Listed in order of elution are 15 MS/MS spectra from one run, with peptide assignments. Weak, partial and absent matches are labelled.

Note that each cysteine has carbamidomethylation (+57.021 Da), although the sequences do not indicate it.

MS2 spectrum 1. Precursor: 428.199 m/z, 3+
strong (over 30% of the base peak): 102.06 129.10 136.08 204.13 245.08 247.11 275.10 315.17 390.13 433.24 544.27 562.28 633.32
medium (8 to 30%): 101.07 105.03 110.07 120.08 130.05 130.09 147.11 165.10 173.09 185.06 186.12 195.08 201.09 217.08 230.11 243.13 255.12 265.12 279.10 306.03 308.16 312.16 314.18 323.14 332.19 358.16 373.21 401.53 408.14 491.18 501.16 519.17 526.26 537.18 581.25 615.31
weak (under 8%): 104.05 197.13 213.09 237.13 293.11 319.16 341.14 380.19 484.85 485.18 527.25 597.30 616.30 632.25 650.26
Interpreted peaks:
  245.08 internal-DE
  562.28 y5+
  433.24 y4+
  129.10 y1-H2O+
  390.13 b3-H2O+
  204.13 y2+
  633.32 y6+
  102.06 a1+
  544.27 y5-H2O+
  136.08 immonium Y
  275.10 b2-H2O+
  315.17 y3-NH3+
  519.17 b4-H2O+
  147.11 y1+
  358.16 internal-DEL
  201.09 internal-AE
  130.09 y1-NH3+
  537.18 b4+
  265.12 a2+
  408.14 b3+
  332.19 y3+
  615.31 y6-H2O+
  314.18 y3-H2O+
  230.11 internal-TQ
  173.09 internal-AE-CO
  217.08 internal-DE-CO
  308.16 y6-H2O++
  101.07 immonium Q
  279.10 internal-YD
  243.13 internal-EL
  186.12 y2-H2O+
  293.11 b2+
  632.25 b5-H2O+
  650.26 b5+
Best match: EYDELAETQGK
Conf.: 99%
Modified residues: none
Bonds covered: 9 of 10
Source protein: Lysine-specific histone demethylase 1A (KDM1A, O60341)
Precursor neutral mass: 1281.575 Da

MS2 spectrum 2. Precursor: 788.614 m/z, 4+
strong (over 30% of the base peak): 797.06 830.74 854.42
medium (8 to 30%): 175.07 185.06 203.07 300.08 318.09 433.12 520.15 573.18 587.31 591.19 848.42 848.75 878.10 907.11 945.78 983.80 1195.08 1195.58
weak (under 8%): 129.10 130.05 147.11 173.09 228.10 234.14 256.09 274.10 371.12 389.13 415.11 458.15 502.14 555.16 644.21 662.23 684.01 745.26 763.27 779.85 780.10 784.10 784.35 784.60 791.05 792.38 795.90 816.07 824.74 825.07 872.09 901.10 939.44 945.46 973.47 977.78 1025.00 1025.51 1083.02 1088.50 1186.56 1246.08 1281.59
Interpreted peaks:
  797.06 y22+++
  830.74 y23+++
  854.42 y24+++
  878.10 y25+++
  1195.58 y22++ 13C
  203.07 b2+
  907.11 y26+++
  300.08 b3-H2O+
  175.07 a2+
  1195.08 y22++
  318.09 b3+
  433.12 b4+
  185.06 b2-H2O+
  520.15 b5+
  573.18 b6-H2O+
  983.80 y28+++
  591.19 b6+
  662.23 b7+
  945.46 y27+++
  147.11 y1+
  502.14 b5-H2O+
  234.14 y2+
  1025.51 y19++ 13C
  129.10 y1-H2O+
  784.35 prec-NH3++++
  745.26 b8-H2O+
  415.11 b4-H2O+
  644.21 b7-H2O+
  763.27 b8+
  256.09 internal-DSA-H2O
  274.10 internal-DSA
  1025.00 y19++
  389.13 internal-DDSA
  784.60 prec-NH3++++ 13C
  173.09 internal-AT
Best match: DSDDSAATPQDETVEERGRNEGLSSGTLSK
Conf.: 90%
Modified residues: none
Bonds covered: 10 of 29
Source protein: Triple functional domain protein (TRIO, O75962)
Precursor neutral mass: 3150.427 Da

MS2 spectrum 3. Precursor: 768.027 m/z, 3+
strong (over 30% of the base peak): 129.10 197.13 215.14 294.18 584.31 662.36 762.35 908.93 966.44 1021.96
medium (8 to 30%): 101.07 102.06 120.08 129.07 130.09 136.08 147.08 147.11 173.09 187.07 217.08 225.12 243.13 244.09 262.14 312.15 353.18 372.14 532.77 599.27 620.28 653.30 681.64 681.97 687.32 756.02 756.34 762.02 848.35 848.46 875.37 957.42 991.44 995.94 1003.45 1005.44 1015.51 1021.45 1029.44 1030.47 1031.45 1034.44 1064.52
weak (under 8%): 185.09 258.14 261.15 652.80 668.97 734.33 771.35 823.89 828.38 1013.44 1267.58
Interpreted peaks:
  215.14 a2+
  294.18 y2+
  762.35 prec-NH3+++
  966.44 y17++
  662.36 y5+
  129.10 y1-H2O+
  197.13 internal-VP
  1021.96 y18-NH3++
  908.93 y16++
  147.11 y1+
  762.02 prec-H2O+++
  995.94 b18-H2O++
  101.07 immonium Q
  225.12 b2-H2O+
  102.06 a1+
  1030.47 y18++
  353.18 b3-H2O+
  130.09 y1-NH3+
  848.46 y7+
  217.08 internal-ES
  532.77 y9++
  244.09 internal-QN[Deamidated]
  243.13 b2+
  687.32 y18+++
  120.08 immonium F
Best match: EIQN[Deamidated]GNLHESDSESVPRDFK
Conf.: 90%
Modified residues: deamidation on N4
Bonds covered: 8 of 19
Source protein: Kinectin (KTN1, Q86UP2)
Precursor neutral mass: 2301.059 Da

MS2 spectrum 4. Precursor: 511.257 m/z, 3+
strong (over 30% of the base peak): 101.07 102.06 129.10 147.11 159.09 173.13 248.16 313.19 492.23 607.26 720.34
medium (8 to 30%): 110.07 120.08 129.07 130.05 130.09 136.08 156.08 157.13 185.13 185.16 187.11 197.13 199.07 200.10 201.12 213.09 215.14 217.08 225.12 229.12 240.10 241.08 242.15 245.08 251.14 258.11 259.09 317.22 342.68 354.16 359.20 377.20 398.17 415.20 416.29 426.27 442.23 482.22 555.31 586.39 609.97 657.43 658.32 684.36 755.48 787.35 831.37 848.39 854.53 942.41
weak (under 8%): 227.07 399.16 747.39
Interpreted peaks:
  607.26 y5+
  102.06 immonium E
  313.19 b3+
  147.11 y1+
  492.23 y4+
  248.16 y2+
  129.10 y1-H2O+
  720.34 y6+
  101.07 immonium Q
  185.13 b2+
  130.09 y1-NH3+
  377.20 y3+
  359.20 y3-H2O+
  157.13 a2+
  831.37 y7-NH3+
  426.27 b4+
  684.36 b6+
  555.31 b5+
  442.23 internal-AQLE
  848.39 y7+
Best match: IAQLEEQLDN[Deamidated]ETK
Conf.: 99%
Modified residues: deamidation on N10
Bonds covered: 11 of 12
Source protein: Myosin-9 (MYH9, P35579)
Precursor neutral mass: 1530.749 Da

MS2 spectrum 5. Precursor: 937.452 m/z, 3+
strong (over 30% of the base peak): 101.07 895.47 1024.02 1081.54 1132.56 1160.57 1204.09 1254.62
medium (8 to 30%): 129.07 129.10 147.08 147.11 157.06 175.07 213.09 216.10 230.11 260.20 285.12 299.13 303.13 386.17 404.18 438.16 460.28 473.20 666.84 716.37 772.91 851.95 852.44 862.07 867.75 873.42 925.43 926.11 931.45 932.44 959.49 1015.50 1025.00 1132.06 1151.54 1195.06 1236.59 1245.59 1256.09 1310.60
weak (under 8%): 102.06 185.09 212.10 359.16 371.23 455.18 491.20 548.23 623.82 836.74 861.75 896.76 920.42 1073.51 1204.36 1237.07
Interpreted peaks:
  1160.57 y22++
  1204.09 y23++
  101.07 immonium Q
  1254.62 y24++
  1132.56 y21++ 13C
  1081.54 y20++
  895.47 y17++
  1024.02 y19++
  404.18 b4+
  1132.06 y21++
  959.49 y18++
  386.17 b4-H2O+
  851.95 y16++
  931.45 prec-H2O+++
  260.20 y2+
  473.20 b5-H2O+
  1195.06 y23-H2O++
  230.11 internal-QT
  666.84 y12++
  303.13 b3+
  1151.54 y22-H2O++
  772.91 y14++
  129.10 y1-H2O+
  285.12 b3-H2O+
  147.11 y1+
  175.07 b2+
  147.08 a2+
  460.28 y4+
  716.37 y13++
  157.06 b2-H2O+
  1015.50 y19-NH3++
  1245.59 y24-H2O++
  216.10 internal-SQ
  212.10 internal-QT-H2O
  102.06 immonium E
  548.23 b6+
  371.23 y3-H2O+
  491.20 b5+
  836.74 y24+++
Best match: SSQTSGTN[Deamidated]EQSSAIVSARDSEQVAELK
Conf.: 98%
Modified residues: deamidation on N8
Bonds covered: 16 of 26
Source protein: General vesicular transport factor p115 (USO1, O60763)
Precursor neutral mass: 2809.334 Da

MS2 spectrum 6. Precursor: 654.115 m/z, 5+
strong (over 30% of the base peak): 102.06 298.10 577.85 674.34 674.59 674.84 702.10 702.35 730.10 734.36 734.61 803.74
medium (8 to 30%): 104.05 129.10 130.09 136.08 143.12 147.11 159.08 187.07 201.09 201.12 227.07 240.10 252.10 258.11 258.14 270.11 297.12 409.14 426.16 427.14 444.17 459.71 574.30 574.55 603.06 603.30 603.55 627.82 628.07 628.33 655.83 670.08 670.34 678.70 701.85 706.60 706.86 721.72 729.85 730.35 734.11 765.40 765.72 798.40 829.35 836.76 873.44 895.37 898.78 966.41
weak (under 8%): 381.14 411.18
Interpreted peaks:
  577.85 y10++
  298.10 b3-NH3+
  803.74 y21+++
  102.06 a1+
  147.11 y1+
  129.10 y1-H2O+
  427.14 b4-NH3+
  836.76 y22+++
  765.40 y20+++
  678.70 y18+++
  721.72 y19+++
  130.09 y1-NH3+
  898.78 y24+++
  426.16 b4-H2O+
  297.12 b3-H2O+
  258.14 y2-H2O+
  227.07 b2-NH3+
  444.17 b4+
  104.05 immonium M
Best match: ENAEQGEVDMESHRNANAEPAVQRTLLEK via the M+1 peak
Conf.: 30%
Not ruled out: ENAEQGEVDMESHRN[Deamidated]ANAEPAVQRTLLEK, probability 25%; ENAEQGEVDMESHRNAN[Deamidated]AEPAVQRTLLEK, probability 20%; ENAEQ[Deamidated]GEVDMESHRNANAEPAVQRTLLEK, probability 10%; none of these, probability 15%
Precursor neutral mass: 3265.539 Da (M+1 peak)

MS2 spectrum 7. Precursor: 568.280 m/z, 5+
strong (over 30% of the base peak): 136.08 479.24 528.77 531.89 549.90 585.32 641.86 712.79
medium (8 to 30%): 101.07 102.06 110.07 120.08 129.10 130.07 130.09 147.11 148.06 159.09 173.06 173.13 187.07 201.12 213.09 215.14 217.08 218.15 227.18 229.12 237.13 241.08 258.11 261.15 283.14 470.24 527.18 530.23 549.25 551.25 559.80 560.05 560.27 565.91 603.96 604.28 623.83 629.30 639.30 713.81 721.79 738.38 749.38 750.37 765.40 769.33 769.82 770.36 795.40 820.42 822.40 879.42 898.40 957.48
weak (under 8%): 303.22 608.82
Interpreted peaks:
  585.32 y10++
  479.24 y8++
  712.79 b15-H2O++
  641.86 y11++
  528.77 y9++
  129.10 y1-H2O+
  147.11 y1+
  102.06 immonium E
  820.42 y7+
  241.08 b2-NH3+
  110.07 immonium H
  749.38 y6+
  721.79 b15++
  769.82 b16-NH3++
  769.33 b16-H2O++
  130.09 y1-NH3+
  101.07 a1+
  527.18 b5-H2O+
  470.24 y8-H2O++
  957.48 y8+
  258.11 b2+
  303.22 y2+
Best match: QEGDDGPDVRGGSGDILLVHATETDRK
Conf.: 90%
Modified residues: none
Bonds covered: 10 of 26
Source protein: Rap guanine nucleotide exchange factor 1 (RAPGEF1, Q13905)
Precursor neutral mass: 2836.364 Da

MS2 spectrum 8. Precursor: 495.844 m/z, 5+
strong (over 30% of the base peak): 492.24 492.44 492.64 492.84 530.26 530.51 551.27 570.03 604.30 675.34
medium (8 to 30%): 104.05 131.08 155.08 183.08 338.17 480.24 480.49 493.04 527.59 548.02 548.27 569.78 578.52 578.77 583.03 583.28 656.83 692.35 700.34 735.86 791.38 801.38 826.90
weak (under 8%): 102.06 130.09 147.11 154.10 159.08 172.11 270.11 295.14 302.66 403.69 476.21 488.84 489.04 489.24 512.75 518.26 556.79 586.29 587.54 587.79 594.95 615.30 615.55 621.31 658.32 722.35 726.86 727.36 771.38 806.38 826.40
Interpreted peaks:
  492.44 prec-NH3^5
  492.24 prec-H2O^5
  492.64 prec-NH3^5 13C
  604.30 y5+
  675.34 y6+
  530.26 y4-NH3+
  492.84 prec-NH3^5 13C2
  104.05 immonium M
  338.17 y6++
  826.90 b15-NH3++
  791.38 b14-NH3++
  131.08 internal-AS-CO
  183.08 b2-NH3+
  493.04 prec-NH3^5 13C3
  403.69 y7++
  302.66 y5++
  147.11 y1+
  130.09 y1-NH3+
  159.08 internal-AS
  826.40 b15-H2O++
  102.06 immonium E
  172.11 a2+
  806.38 y7+
  586.29 y5-H2O+
  270.11 b3-NH3+
  658.32 y6-NH3+
  727.36 b13-NH3++ 13C
  726.86 b13-NH3++
Best match: QASAAEDRIRELEEAMAGERDK
Conf.: 60%
Not ruled out: none of these, probability 40%
Precursor neutral mass: 2474.184 Da

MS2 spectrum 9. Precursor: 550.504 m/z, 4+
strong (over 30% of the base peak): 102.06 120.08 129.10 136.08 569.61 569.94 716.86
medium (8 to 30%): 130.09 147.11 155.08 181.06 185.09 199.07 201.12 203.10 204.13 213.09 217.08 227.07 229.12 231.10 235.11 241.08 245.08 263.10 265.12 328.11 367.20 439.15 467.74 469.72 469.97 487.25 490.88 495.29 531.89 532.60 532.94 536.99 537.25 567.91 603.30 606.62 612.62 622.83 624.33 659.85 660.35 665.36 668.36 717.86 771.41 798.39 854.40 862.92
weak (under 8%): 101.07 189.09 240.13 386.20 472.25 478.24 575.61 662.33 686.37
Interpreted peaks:
  136.08 immonium Y
  120.08 immonium F
  129.10 y1-H2O+
  102.06 a1+
  716.86 y11++
  147.11 y1+
  798.39 y12++
  227.07 b2-H2O+
  367.20 y3+
  532.94 y12+++ 13C
  231.10 internal-TE
  862.92 y13++
  532.60 y12+++
  203.10 internal-TE-CO
  660.35 y10++ 13C
  130.09 y1-NH3+
  624.33 y5+
  204.13 y2+
  659.85 y10++
  467.74 y7++
  495.29 y4+
  213.09 internal-TE-H2O
  217.08 a2+
  771.41 y6+
  245.08 b2+
  328.11 b3-H2O+
  603.30 y9++
  854.40 y13-NH3++
  478.24 y11+++
  575.61 y13+++
  386.20 y6++
Best match: EDTEEYNLRDYFEKYGK
Conf.: 99%
Modified residues: none
Bonds covered: 13 of 16
Source protein: Heterogeneous nuclear ribonucleoprotein A3 (HNRNPA3, P51991)
Precursor neutral mass: 2197.987 Da

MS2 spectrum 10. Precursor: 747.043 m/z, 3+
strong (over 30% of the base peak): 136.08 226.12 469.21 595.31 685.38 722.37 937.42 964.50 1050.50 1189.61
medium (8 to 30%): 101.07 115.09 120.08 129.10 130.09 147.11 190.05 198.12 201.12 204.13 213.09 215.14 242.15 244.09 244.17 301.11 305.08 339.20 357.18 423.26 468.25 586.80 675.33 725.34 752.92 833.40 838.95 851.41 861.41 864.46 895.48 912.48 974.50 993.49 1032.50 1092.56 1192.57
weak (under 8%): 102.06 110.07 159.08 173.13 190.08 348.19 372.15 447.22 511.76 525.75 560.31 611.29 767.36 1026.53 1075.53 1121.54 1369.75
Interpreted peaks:
  937.42 b7+
  595.31 y10++
  1050.50 b8+
  722.37 y6+
  226.12 internal-PQ
  136.08 immonium Y
  964.50 y8+
  1189.61 y10+
  469.21 b7++
  147.11 y1+
  213.09 internal-PD
  725.34 b5+
  129.10 y1-H2O+
  468.25 internal-PQLE
  586.80 y10-NH3++
  851.41 y7+
  130.09 y1-NH3+
  242.15 internal-QL
  339.20 internal-IPQ
  198.12 internal-PQ-CO
  833.40 y7-H2O+
  101.07 immonium Q
  423.26 y3+
  1092.56 y9+
  1075.53 y9-NH3+
  102.06 immonium E
  525.75 b8++
  611.29 b4+
Best match: YYRQNPDIPQLEPSDYLK
Conf.: 99%
Modified residues: none
Bonds covered: 10 of 17
Source protein: Peroxisomal bifunctional enzyme (EHHADH, Q08426)
Precursor neutral mass: 2238.107 Da

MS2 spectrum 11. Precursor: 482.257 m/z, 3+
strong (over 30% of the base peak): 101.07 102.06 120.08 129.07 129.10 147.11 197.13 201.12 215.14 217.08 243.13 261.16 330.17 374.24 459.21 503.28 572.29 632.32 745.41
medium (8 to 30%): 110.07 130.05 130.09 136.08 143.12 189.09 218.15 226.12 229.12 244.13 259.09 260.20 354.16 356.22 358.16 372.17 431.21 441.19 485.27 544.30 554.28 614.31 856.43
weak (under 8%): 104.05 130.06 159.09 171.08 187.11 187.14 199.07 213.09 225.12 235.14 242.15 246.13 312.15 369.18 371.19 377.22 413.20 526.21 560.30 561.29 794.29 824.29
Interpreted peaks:
  459.21 b4+
  632.32 y5+
  745.41 y6+
  243.13 internal-LE
  129.10 y1-H2O+
  261.16 y2+
  147.11 y1+
  217.08 b2+
  101.07 immonium Q
  102.06 immonium E
  330.17 b3+
  374.24 y3+
  201.12 internal-DL-CO
  215.14 internal-LE-CO
  503.28 y4+
  572.29 b5+
  441.19 b4-H2O+
  130.09 y1-NH3+
  614.31 y5-H2O+
  244.13 y2-NH3+
  229.12 internal-DL
  431.21 a4+
  485.27 y4-H2O+
  259.09 internal-EE
  189.09 a2+
  372.17 internal-IEE
  358.16 internal-DLE
  554.28 b5-H2O+
  356.22 internal-LEI
  544.30 a5+
  354.16 internal-IEE-H2O
  312.15 b3-H2O+
  242.15 internal-IQ
  225.12 internal-LE-H2O
  199.07 b2-H2O+
Best match: TDLEIQIEELNK
Conf.: 99%
Modified residues: none
Bonds covered: 10 of 11
Source protein: Keratin, type I cytoskeletal 20 (KRT20, P35900)
Precursor neutral mass: 1443.749 Da

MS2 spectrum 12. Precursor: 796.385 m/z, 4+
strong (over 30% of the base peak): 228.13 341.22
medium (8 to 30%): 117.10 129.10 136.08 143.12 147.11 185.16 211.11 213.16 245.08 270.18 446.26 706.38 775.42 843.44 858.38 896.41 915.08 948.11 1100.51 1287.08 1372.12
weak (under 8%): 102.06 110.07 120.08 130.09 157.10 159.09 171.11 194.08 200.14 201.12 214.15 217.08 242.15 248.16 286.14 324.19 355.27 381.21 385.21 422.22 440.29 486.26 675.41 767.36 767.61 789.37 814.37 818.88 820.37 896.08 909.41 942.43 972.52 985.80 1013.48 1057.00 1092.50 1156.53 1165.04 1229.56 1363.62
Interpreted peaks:
  228.13 b2+
  341.22 b3+
  185.16 internal-LV-CO
  211.11 b2-NH3+
  915.08 y23+++
  143.12 internal-GL-CO
  1100.51 y18++
  706.38 y6+
  948.11 y24+++
  213.16 internal-LV
  446.26 y4+
  270.18 internal-LVG
  1287.08 y21++
  843.44 y7+
  136.08 immonium Y
  858.38 y21+++
  245.08 internal-DE
  896.41 y22+++ 13C
  1372.12 y23++
  147.11 y1+
  129.10 y1-H2O+
  1165.04 y19++
  286.14 internal-GLD
  171.11 internal-GL
  120.08 immonium F
  1229.56 y20++
  985.80 y25+++
  1057.00 y17++
  896.08 y22+++
  130.09 y1-NH3+
  200.14 a2+
  818.88 y13++
  385.21 internal-VGLD
  324.19 b3-NH3+
  102.06 immonium E
  217.08 internal-ES
  110.07 immonium H
  242.15 internal-QL
  440.29 b4+
  214.15 internal-QL-CO
  248.16 y2+
  1013.48 y16++
  157.10 internal-VG
  422.22 y7++
  1156.53 y19-NH3++
Best match: VQLVGLDEESSEFICRNTFDHPYPTTK
Conf.: 99%
Modified residues: only the fixed ones
Bonds covered: 16 of 26
Source protein: DDB1- and CUL4-associated factor 7 (DCAF7, P61962)
Precursor neutral mass: 3181.511 Da

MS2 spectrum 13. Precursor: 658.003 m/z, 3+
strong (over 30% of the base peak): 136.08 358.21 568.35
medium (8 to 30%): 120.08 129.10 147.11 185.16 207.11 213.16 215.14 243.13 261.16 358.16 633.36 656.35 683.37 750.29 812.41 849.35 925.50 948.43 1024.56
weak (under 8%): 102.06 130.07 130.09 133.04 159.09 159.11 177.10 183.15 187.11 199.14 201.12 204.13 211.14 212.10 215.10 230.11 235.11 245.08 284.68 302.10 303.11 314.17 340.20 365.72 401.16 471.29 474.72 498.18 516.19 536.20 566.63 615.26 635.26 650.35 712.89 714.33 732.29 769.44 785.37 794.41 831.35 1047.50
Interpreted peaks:
  358.21 y4+
  568.35 y6+
  136.08 immonium Y
  812.41 y8+
  683.37 y7+
  925.50 y9+
  948.43 b9+
  750.29 b7+
  147.11 y1+
  185.16 internal-VL-CO
  1024.56 y10+
  207.11 a2+
  261.16 y3+
  129.10 y1-H2O+
  243.13 internal-LE
  215.14 internal-LE-CO
  213.16 internal-VL
  358.16 internal-LED
  183.15 internal-PL-CO
  102.06 immonium E
  235.11 b2+
  204.13 y2+
  340.20 y4-H2O+
  1047.50 b10+
  130.09 y1-NH3+
  831.35 b8-H2O+
  794.41 y8-H2O+
  401.16 internal-DGEV
  245.08 internal-ED
  215.10 internal-VD
  212.10 internal-PGG
  199.14 internal-VV
  302.10 internal-DGE
  536.20 b5+
  211.14 internal-PL
  187.11 y2-NH3+
  314.17 internal-VDV
  471.29 y5+
  284.68 y6++
  732.29 b7-H2O+
Best match: YADGEVDVVVLEDPLPGGK
Conf.: 99%
Modified residues: none
Bonds covered: 13 of 18
Source protein: Diamine oxidase [copper-containing] (AOC1, P19801)
Precursor neutral mass: 1970.987 Da

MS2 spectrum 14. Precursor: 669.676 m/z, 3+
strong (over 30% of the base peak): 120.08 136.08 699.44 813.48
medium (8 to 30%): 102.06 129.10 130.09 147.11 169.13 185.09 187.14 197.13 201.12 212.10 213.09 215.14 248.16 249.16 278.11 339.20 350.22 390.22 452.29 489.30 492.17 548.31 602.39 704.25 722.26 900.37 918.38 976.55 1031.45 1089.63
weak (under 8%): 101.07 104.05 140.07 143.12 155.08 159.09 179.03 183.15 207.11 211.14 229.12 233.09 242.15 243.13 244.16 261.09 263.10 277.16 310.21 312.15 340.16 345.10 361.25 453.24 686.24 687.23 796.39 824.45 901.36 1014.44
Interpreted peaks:
  136.08 immonium Y
  120.08 immonium F
  699.44 y6+
  813.48 y7+
  976.55 y8+
  339.20 internal-PLQ
  147.11 y1+
  704.25 b6-H2O+
  129.10 y1-H2O+
  722.26 b6+
  350.22 y6++
  215.14 internal-IT
  1089.63 y9+
  197.13 internal-PV
  169.13 internal-PV-CO
  918.38 b8+
  278.11 internal-YN
  187.14 internal-IT-CO
  102.06 a1+
  130.09 y1-NH3+
  249.16 internal-LY-CO
  489.30 y4+
  213.09 b2-H2O+
  248.16 y2+
  212.10 internal-NP
  492.17 internal-FDND
  900.37 b8-H2O+
  452.29 internal-PLQI
  602.39 y5+
  310.21 internal-PVL
  361.25 y3+
  183.15 internal-PL-CO
  101.07 immonium Q
  277.16 internal-LY
  263.10 internal-FD
  211.14 internal-PL
  312.15 internal-DPV
  901.36 b8-NH3+
  345.10 internal-DND
  242.15 internal-LQ
  1014.44 b9-NH3+
  453.24 internal-NPLQ
Best match: ETFDNDPVLYNPLQITK
Conf.: 99%
Modified residues: none
Bonds covered: 10 of 16
Source protein: TBC1 domain family member 8B (TBC1D8B, Q0IIM8)
Precursor neutral mass: 2006.006 Da

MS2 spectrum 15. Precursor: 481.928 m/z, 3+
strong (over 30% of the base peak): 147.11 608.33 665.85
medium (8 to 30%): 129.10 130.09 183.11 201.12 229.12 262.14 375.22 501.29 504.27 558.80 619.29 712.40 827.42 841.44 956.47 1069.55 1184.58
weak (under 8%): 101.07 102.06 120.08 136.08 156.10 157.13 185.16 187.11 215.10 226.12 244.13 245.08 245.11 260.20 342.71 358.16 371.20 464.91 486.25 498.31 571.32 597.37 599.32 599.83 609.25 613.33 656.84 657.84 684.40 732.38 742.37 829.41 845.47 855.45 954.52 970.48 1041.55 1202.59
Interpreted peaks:
  665.85 y11++
  608.33 y10++
  147.11 y1+
  262.14 y2+
  201.12 a2+
  229.12 b2+
  129.10 y1-H2O+
  712.40 b6+
  504.27 y4+
  558.80 y9++
  130.09 y1-NH3+
  1069.55 b9+
  501.29 y8++
  375.22 y3+
  619.29 y5+
  599.32 b5+
  656.84 y11-H2O++
  244.13 y2-H2O+
  187.11 internal-DV-CO
  486.25 y4-H2O+
  732.38 y6+
  102.06 immonium E
  245.08 internal-DE
  215.10 internal-DV
  245.11 y2-NH3+
  498.31 internal-DRIL
  1041.55 a9+
  371.20 internal-VDR
  358.16 internal-LDE
  684.40 a6+
  571.32 a5+
Best match: LDVDRILDELDK
Conf.: 99%
Modified residues: none
Bonds covered: 11 of 11
Source protein: RNA polymerase II-associated protein 3 (RPAP3, Q9H6T3)
Precursor neutral mass: 1442.762 Da

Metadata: Material from Homo sapiens was analysed. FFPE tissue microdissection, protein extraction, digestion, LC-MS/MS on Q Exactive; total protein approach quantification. Sample conditions: material: colorectal tissue, microdissected cells (FFPE); clinical group: adenoma. The protease here was trypsin. MS/MS fragmentation: HCD.